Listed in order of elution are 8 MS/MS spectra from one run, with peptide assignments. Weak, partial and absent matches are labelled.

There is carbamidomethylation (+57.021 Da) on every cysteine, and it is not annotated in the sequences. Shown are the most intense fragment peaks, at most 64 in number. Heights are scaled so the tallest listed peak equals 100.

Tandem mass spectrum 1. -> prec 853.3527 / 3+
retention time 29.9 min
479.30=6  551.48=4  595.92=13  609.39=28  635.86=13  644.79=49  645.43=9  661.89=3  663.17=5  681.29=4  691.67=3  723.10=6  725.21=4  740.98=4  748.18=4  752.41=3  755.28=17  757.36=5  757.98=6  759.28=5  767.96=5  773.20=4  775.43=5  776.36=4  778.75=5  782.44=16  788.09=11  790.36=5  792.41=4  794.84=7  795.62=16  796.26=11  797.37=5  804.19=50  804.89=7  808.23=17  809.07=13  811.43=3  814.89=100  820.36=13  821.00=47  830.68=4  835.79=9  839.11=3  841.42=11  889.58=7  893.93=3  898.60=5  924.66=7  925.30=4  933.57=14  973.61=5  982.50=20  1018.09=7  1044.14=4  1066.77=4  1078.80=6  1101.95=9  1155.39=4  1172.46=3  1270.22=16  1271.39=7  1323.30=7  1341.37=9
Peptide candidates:
* DGPSS[Phospho]APAT[Phospho]PTKAPYS[Phospho]PTTSKEK, probability 45%
* DGPS[Phospho]SAPAT[Phospho]PTKAPYS[Phospho]PTTSKEK, probability 30%
Same sequence; the site is what is uncertain.
Identified fragments, assuming the first: {"595.92": "y11-H3PO4^2", "609.39": "y10^2", "635.86": "b12^2 or y11-H2O^2", "644.79": "y11^2", "752.41": "b15-H3PO4^2", "790.36": "y7", "796.26": "y21^3", "808.23": "y14^2", "814.89": "y22^3", "821.00": "parent-H3PO4^3", "835.79": "b16-H3PO4^2", "898.60": "y15^2", "933.57": "b17^2 or y17-H3PO4^2", "982.50": "y17^2", "1018.09": "y18^2", "1101.95": "y19^2", "1172.46": "b12-H3PO4", "1341.37": "b13"}

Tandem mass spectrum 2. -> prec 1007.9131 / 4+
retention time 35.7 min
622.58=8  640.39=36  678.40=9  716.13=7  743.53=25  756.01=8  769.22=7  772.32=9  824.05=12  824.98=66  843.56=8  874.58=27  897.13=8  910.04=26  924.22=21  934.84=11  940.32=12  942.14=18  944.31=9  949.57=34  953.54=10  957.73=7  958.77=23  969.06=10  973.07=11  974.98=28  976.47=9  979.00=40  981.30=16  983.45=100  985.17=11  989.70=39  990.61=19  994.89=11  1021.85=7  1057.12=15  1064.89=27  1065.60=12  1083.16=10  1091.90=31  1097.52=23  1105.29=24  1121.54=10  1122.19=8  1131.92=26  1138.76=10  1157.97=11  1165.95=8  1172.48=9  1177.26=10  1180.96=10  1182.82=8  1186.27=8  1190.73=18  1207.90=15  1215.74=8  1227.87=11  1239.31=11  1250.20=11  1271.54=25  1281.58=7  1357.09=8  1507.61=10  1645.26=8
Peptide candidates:
* NNPES[Phospho]DEETNTDEETEQS[Phospho]AVYSPSANTAKQPTNAAK at M+1, probability 20%
* NNPESDEET[Phospho]NTDEETEQS[Phospho]AVYSPSANTAKQPTNAAK at M+1, probability 10%
* NNPES[Phospho]DEETNTDEET[Phospho]EQSAVYSPSANTAKQPTNAAK at M+1, probability 10%
* NNPESDEETNT[Phospho]DEETEQS[Phospho]AVYSPSANTAKQPTNAAK at M+1, probability 10%
Same sequence; the site is what is uncertain.
Identified fragments, assuming the first: {"743.53": "y15^2", "824.98": "y16^2 or y23^3", "874.58": "y17^2", "897.13": "b8-H3PO4", "910.04": "y18^2", "940.32": "y26^3", "983.45": "parent-H3PO4^4", "1021.85": "b17^2", "1091.90": "b19-H3PO4^2", "1105.29": "b18^2", "1122.19": "y21^2", "1131.92": "b19-H2O^2", "1172.48": "y22^2", "1190.73": "b20^2"}

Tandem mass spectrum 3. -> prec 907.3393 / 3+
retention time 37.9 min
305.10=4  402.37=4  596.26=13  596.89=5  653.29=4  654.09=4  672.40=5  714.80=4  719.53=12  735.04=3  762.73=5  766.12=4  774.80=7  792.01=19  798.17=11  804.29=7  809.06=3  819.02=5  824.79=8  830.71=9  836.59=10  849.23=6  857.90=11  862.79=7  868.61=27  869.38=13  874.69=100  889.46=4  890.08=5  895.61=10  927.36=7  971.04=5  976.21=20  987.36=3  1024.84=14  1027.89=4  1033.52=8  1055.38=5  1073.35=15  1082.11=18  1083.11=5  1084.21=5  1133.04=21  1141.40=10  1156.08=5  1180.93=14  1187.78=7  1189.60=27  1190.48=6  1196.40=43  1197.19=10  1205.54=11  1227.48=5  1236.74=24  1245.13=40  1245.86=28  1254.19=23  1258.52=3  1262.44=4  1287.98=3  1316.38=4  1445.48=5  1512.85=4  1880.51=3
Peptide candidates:
* VIENTDGS[Phospho]EEEMDARDSDFN[Deamidated]GT[Phospho]K, probability 90%
Formula: C102H160N28O53P2S; Protein match: Myosin-11 (Myh11, O08638); Species: Mus musculus
Identified fragments: {"402.37": "y4-H3PO4", "596.26": "y10^2", "672.40": "b6", "719.53": "y12^2", "735.04": "y13-H3PO4^2", "774.80": "y13-H2O^2", "792.01": "b14-H2O^2", "798.17": "b8-H3PO4", "836.59": "y21^3", "849.23": "y7", "874.69": "parent-H3PO4^3", "971.04": "b17-H2O^2", "976.21": "y17-H3PO4^2", "987.36": "y16-H2O^2", "1024.84": "y17^2", "1033.52": "y18-H3PO4^2", "1073.35": "y18-H2O^2", "1082.11": "y18^2", "1133.04": "y19^2", "1141.40": "y20-H3PO4^2", "1180.93": "y20-H2O^2", "1205.54": "y21-H3PO4^2", "1245.86": "y21-H2O^2 or y21-NH3^2", "1254.19": "y21^2", "1316.38": "b12-H3PO4"}

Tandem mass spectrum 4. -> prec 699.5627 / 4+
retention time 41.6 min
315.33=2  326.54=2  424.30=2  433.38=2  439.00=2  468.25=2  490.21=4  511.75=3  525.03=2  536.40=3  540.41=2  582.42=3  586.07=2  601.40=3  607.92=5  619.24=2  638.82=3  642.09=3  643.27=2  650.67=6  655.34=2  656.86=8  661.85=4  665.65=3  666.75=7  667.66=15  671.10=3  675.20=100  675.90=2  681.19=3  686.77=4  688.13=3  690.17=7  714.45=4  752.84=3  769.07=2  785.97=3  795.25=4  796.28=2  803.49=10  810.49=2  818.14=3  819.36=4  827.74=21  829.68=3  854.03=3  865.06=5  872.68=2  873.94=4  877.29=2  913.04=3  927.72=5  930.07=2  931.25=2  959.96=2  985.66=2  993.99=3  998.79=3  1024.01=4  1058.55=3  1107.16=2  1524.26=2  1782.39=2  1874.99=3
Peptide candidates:
* KPPAPPS[Phospho]PVQS[Phospho]QSPSTNWS[Phospho]PAVPAK, probability 40%
* KPPAPPS[Phospho]PVQSQS[Phospho]PSTNWS[Phospho]PAVPAK, probability 20%
* KPPAPPSPVQS[Phospho]QS[Phospho]PSTNWS[Phospho]PAVPAK, probability 5%
Same sequence; the site is what is uncertain.
Identified fragments, assuming the first: {"540.41": "b10^2", "582.42": "y6", "638.82": "b12-H3PO4^2", "667.66": "y12^2", "675.20": "parent-H3PO4^4", "688.13": "b12^2", "827.74": "b23-H3PO4^3 or b22^3", "865.06": "b16-H2O^2", "931.25": "b17^2", "1024.01": "b18^2", "1058.55": "b19-H3PO4^2", "1107.16": "b20-H3PO4^2"}

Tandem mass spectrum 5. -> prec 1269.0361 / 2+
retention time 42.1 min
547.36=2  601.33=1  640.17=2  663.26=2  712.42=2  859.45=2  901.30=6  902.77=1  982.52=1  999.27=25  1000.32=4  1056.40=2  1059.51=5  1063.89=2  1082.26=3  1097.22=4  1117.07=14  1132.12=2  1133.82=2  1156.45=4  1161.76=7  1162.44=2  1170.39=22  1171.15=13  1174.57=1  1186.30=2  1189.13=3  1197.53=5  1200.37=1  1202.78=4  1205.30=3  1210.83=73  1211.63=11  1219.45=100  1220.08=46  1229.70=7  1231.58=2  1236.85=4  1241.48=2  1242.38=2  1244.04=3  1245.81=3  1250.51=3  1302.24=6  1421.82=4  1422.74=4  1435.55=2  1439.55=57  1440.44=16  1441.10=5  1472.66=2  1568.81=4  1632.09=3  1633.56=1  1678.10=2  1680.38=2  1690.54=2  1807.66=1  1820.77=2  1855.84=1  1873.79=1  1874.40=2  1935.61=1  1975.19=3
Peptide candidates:
* SHPCT[Phospho]PVGT[Phospho]PPLQNCEPIESR at M+1, probability 50%
* S[Phospho]HPCTPVGT[Phospho]PPLQNCEPIESR at M+1, probability 25%
Same sequence; the site is what is uncertain.
Identified fragments, assuming the first: {"601.33": "y5", "663.26": "b5", "999.27": "b9-H3PO4", "1000.32": "b9-H3PO4 iso1", "1097.22": "b9", "1156.45": "y19^2", "1219.45": "parent-H3PO4^2", "1421.82": "y12-H2O", "1439.55": "y12", "1440.44": "y12 iso1"}

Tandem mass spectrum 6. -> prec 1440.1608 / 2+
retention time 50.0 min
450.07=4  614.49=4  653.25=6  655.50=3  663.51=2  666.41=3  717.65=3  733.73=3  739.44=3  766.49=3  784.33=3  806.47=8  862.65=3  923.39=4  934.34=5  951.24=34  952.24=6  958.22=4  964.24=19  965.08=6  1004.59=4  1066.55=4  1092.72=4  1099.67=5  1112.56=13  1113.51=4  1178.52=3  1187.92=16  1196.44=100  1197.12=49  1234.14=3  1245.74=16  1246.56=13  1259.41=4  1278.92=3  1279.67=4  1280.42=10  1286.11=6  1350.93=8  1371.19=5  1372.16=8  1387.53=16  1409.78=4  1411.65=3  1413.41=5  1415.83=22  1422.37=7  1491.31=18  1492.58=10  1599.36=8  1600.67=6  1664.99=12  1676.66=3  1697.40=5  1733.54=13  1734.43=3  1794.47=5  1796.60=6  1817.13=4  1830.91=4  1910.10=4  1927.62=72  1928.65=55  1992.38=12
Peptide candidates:
* MGQAVPAPAGAPPGGQPDYSAAWAEYYR at M+1, probability 85%
Formula: C130H184N34O39S; Protein match: Far upstream element-binding protein 1 (Fubp1, Q91WJ8); Species: Mus musculus
Identified fragments: {"923.39": "a11", "934.34": "b11-NH3", "951.24": "b11", "952.24": "b11 iso1", "958.22": "y7", "964.24": "y17^2", "1112.56": "y21^2", "1187.92": "y23-H2O^2 or y23-NH3^2", "1196.44": "y23^2", "1245.74": "y24^2", "1259.41": "b15", "1387.53": "b16", "1491.31": "y12", "1599.36": "b18", "1676.66": "y14", "1733.54": "y15", "1734.43": "y15 iso1", "1927.62": "y17", "1928.65": "y17 iso1"}

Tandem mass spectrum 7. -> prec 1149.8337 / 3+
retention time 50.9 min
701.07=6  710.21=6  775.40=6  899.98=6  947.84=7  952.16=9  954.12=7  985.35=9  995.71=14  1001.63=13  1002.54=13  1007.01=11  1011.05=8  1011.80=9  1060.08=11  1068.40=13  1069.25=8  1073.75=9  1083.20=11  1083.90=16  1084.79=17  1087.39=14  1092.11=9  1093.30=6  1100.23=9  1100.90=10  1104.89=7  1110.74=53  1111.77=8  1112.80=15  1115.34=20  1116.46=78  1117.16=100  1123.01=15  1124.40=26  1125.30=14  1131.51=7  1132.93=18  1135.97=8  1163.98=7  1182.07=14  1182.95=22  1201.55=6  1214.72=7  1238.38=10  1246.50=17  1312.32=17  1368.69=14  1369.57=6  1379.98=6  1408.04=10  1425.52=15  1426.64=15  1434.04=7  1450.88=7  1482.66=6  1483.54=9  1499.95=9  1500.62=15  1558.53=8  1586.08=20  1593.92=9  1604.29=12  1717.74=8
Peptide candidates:
* NAS[Phospho]ELDLMEVQNPVTHDDGNANPEEVVGDTR at M+2, probability 30%
* NAS[Phospho]ELDLMEVQNPVTHDDGNAN[Deamidated]PEEVVGDTR at M+1, probability 30%
* NAS[Phospho]ELDLMEVQN[Deamidated]PVTHDDGNANPEEVVGDTR at M+1, probability 10%
* NAS[Phospho]ELDLMEVQ[Deamidated]NPVTHDDGNANPEEVVGDTR at M+1, probability 10%
The extra dalton could be deamidation or an isotope peak.
Identified fragments, assuming the first: {"710.21": "b6", "775.40": "y7", "954.12": "y18-H2O^2", "1001.63": "y9", "1011.80": "y19^2", "1068.40": "y20^2", "1073.75": "b19^2", "1116.46": "parent-H3PO4^3", "1132.93": "y21^2", "1182.07": "y22^2", "1246.50": "y23^2", "1312.32": "y24^2", "1368.69": "y25^2", "1450.88": "b27-H3PO4^2", "1482.66": "y27^2", "1499.95": "b27^2", "1586.08": "b29^2"}

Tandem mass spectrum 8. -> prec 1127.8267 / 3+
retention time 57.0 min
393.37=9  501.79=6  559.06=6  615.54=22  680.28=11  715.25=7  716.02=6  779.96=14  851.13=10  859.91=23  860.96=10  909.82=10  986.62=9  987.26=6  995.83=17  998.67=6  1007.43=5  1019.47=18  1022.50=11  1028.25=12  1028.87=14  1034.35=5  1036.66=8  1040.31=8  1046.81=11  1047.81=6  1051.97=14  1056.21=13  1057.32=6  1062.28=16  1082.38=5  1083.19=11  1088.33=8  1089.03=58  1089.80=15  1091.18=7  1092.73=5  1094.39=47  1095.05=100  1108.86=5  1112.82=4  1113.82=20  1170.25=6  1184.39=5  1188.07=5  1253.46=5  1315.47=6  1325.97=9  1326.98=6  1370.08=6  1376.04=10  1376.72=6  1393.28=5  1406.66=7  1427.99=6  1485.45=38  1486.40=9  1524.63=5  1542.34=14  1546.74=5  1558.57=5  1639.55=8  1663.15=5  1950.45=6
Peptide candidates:
* LLALS[Phospho]NES[Phospho]DSEENVCEAELDTDLFPRPR at M+2, probability 25%
* LLALS[Phospho]NESDS[Phospho]EENVCEAELDTDLFPRPR at M+2, probability 25%
* LLALSNES[Phospho]DS[Phospho]EENVCEAELDTDLFPRPR at M+2, probability 20%
* LLALS[Phospho]NESDS[Phospho]EEN[Deamidated]VCEAELDTDLFPRPR at M+1, probability 10%
Protein match: DDB1- and CUL4-associated factor 5 (Dcaf5, Q80T85); Species: Mus musculus
Identified fragments, assuming the first: {"393.37": "b4-H2O or y6^2", "559.06": "y9^2", "615.54": "y10^2", "680.28": "y11^2", "779.96": "y13^2", "851.13": "y14-H2O^2", "859.91": "y14^2", "909.82": "y15^2", "1028.25": "y25^3", "1051.97": "y26^3", "1094.39": "parent-H3PO4^3", "1485.45": "y24^2"}

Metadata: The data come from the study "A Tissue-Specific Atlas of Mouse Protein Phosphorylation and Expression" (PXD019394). The biological material was derived from Mus musculus. Sample conditions: run type: fraction series; material: testis; extract: phosphopeptides, SCX-IMAC enrichment; fraction: 5. Peptides were generated by digestion with trypsin. Fragmentation: CID; instrument: LTQ Orbitrap. Low-resolution MS/MS; allow 0.5 m/z on fragment masses.